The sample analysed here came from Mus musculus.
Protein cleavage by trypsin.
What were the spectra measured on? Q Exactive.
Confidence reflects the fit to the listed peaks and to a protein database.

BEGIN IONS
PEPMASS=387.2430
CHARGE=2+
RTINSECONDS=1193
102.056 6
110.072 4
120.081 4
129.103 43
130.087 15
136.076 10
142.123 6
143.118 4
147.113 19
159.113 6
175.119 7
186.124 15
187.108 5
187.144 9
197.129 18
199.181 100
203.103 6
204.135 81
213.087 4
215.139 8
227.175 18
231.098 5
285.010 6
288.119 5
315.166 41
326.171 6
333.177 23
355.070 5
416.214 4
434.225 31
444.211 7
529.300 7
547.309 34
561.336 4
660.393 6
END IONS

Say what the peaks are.
m/z 147.11: y1 +K
m/z 204.14: y2 +G
m/z 333.18: y3 +E
m/z 434.23: y4 +T
m/z 547.31: y5 +L
m/z 660.39: y6 +I
m/z 227.18: b2 +LI
m/z 129.10: y1-H2O
m/z 130.09: y1-NH3
m/z 186.12: y2-H2O
m/z 187.11: y2-NH3
m/z 315.17: y3-H2O
m/z 416.21: y4-H2O
m/z 529.30: y5-H2O
m/z 199.18: a2
m/z 187.14: int LT-CO
m/z 197.13: int LT-H2O
m/z 203.10: int TE-CO
m/z 213.09: int TE-H2O
m/z 215.14: int LT
m/z 231.10: int TE
m/z 288.12: int TEG
m/z 102.06: immonium E

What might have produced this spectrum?
LILTEGK (prob. 0.99)

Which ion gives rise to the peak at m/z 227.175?
It is b2 at m/z 227.175: the first 2 residues (LI), charge 1+.

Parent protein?
Titin (Ttn, A2ASS6), residues 9032 to 9038 (not unique: other genes encoding it, 1).

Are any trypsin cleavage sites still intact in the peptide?
Missed sites: 0.